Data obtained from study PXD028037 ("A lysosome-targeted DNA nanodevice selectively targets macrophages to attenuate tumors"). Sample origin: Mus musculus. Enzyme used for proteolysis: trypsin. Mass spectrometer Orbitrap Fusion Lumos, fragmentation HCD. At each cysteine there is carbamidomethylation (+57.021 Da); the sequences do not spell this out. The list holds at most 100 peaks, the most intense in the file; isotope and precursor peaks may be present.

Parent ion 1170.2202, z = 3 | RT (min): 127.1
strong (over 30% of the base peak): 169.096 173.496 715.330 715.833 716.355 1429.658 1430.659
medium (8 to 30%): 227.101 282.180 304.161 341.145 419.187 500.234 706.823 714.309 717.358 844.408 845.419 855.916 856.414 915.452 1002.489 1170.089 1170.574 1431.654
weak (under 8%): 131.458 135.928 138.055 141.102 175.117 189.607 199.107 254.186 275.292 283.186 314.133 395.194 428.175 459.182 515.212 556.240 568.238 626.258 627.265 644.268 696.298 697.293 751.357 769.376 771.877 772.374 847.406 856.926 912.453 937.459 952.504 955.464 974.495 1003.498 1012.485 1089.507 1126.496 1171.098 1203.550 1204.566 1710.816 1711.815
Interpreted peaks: b2-18 = 169.096 | y1 = 175.117 | internal PE-28 = 199.107 | internal PE = 227.101 | internal PAI = 282.180 | internal PAI+i = 283.186 | y2 = 304.161 | internal SPE = 314.133 | internal PEN = 341.145 | internal PEPA = 395.194 | y3 = 419.187 | internal PENS = 428.175 | b5 = 500.234 | y13-17(2+) = 706.823 | y13(2+) = 715.330 | y13(2+)+i = 715.833 | y6 = 716.355 | y6+i = 717.358 | b8-18 = 751.357 | b8 = 769.376 | y14(2+) = 771.877 | y14(2+)+i = 772.374 | y7 = 844.408 | y7+i = 845.419 | y16-17(2+) = 847.406 | y16(2+) = 855.916 | y16(2+)+i = 856.414 | y8 = 915.452 | b9-18 = 937.459 | b9 = 955.464 | y9 = 1002.489 | y9+i = 1003.498 | y10 = 1089.507 | y11 = 1203.550 | y13 = 1429.658 | y13+i = 1430.659 | y13+2i = 1431.654 | y16 = 1710.816 | y16+i = 1711.815
Candidate: VSSPEPATWSIGGAASGDGAPAIPENSSAQPSLDER
P(correct): 90%
Mods: none; Formula: C148H230N42O57; Intensity explained: 76%; Backbone bonds with an ion: 15 of 35; Protein match: Z-DNA-binding protein 1 (Zbp1, Q9QY24); Species: Mus musculus; Measured neutral mass: 3507.639 Da; Residues whose order the peaks leave open: V1-E5, P6-T8, S10-A20, P21-A22, P24-E25, P31-L33